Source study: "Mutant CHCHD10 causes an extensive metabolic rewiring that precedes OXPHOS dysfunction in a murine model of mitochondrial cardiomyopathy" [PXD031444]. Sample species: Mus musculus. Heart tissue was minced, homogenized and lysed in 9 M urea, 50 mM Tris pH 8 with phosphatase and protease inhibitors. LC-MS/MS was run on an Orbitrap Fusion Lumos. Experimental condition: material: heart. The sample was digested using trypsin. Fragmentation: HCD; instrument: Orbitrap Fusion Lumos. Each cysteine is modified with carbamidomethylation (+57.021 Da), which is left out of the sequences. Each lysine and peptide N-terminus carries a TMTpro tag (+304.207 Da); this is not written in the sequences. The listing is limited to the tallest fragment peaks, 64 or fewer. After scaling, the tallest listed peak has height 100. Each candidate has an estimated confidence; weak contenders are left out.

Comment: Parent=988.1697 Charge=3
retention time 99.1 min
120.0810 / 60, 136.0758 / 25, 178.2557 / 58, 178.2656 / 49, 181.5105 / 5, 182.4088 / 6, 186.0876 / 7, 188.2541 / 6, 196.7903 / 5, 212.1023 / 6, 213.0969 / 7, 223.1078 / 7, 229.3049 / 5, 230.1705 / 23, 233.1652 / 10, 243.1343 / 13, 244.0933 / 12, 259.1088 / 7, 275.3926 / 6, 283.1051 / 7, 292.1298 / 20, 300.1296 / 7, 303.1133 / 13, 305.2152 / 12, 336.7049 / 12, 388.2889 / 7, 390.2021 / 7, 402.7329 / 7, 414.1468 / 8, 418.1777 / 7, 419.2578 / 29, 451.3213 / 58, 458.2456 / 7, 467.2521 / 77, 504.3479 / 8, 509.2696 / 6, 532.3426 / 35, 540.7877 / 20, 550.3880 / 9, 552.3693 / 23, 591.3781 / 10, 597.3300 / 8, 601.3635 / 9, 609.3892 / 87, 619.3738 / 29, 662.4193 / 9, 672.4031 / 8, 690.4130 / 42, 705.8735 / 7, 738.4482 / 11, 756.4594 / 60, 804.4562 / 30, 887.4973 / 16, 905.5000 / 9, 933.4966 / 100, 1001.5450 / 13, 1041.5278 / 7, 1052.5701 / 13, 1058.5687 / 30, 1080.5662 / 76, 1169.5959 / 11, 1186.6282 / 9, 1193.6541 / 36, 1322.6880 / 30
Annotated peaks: 120.08 -> immonium F, 136.08 -> immonium Y, 186.09 -> AN internal, 243.13 -> LE internal, 244.09 -> NE internal, 292.13 -> YQ internal, 300.13 -> QGN internal, 303.11 -> GNM internal, 305.22 -> cleaved tag, 390.20 -> EFL internal, 419.26 -> b1, 451.32 -> y1, 504.35 -> a2, 532.34 -> b2, 552.37 -> y2, 591.38 -> a3, 601.36 -> b3-H2O, 609.39 -> y3, 619.37 -> b3, 662.42 -> a4, 672.40 -> b4-H2O, 690.41 -> b4, 738.45 -> y4-H2O, 756.46 -> y4, 804.46 -> b5, 887.50 -> y5, 905.50 -> a6, 933.50 -> b6, 1001.55 -> y6, 1041.53 -> y7-NH3, 1052.57 -> a7, 1058.57 -> y7, 1080.57 -> b7, 1169.60 -> y8-NH3, 1186.63 -> y8, 1193.65 -> b8, 1322.69 -> b9
Possible identities:
  NISANEFLEFGSYQGNMFGTK (0.99)
Mods: only the fixed ones | Chemical formula: C121[13C]14H202N28[15N]4O40S | Calculated mass: 2961.4828 Da | Mass error: +1.5 ppm | Intensity explained: 72% | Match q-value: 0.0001 | Organism: Mus musculus | Precursor neutral mass: 2961.487 Da | Order not fixed by the main ion series: F10-Y13